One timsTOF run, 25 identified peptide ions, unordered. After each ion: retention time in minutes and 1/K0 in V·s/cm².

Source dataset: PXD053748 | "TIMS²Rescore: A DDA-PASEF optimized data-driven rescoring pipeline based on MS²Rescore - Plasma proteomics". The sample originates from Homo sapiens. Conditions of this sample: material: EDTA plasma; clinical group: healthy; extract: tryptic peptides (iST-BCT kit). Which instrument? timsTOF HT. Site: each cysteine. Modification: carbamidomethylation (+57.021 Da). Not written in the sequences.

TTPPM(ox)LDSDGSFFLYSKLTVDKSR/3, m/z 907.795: 49.7 min, 1/K0 1.029
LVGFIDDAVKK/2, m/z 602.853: 42.4 min, 1/K0 0.949
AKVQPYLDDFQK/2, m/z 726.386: 35.8 min, 1/K0 1.008
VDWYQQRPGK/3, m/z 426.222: 23.4 min, 1/K0 0.711
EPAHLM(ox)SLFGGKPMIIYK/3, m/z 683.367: 48.6 min, 1/K0 0.974
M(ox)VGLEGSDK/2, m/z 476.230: 12.2 min, 1/K0 0.774
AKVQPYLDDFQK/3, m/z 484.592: 35.8 min, 1/K0 0.754
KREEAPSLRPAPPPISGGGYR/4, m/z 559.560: 31.1 min, 1/K0 0.926
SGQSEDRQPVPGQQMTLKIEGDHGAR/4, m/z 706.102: 31.4 min, 1/K0 0.946
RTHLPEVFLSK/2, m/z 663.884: 37.2 min, 1/K0 0.965
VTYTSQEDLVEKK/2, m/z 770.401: 22.7 min, 1/K0 1.053
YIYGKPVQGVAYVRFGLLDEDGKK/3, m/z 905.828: 48.2 min, 1/K0 1.138
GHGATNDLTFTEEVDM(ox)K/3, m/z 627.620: 35.9 min, 1/K0 0.819
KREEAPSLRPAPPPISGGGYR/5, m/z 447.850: 31.1 min, 1/K0 0.823
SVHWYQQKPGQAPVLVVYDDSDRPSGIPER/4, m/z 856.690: 46.8 min, 1/K0 1.071
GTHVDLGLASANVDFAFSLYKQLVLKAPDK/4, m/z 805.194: 52.0 min, 1/K0 1.063
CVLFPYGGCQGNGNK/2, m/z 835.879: 44.4 min, 1/K0 1.050
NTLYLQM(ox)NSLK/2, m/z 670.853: 36.7 min, 1/K0 0.978
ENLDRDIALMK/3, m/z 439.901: 39.0 min, 1/K0 0.756
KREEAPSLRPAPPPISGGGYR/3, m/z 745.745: 31.1 min, 1/K0 0.897
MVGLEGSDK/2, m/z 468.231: 20.2 min, 1/K0 0.797
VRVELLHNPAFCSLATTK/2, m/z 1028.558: 47.3 min, 1/K0 1.213
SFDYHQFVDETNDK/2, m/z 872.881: 44.9 min, 1/K0 1.083
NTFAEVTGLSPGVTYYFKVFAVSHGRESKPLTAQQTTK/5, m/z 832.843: 51.0 min, 1/K0 1.090
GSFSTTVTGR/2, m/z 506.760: 20.4 min, 1/K0 0.845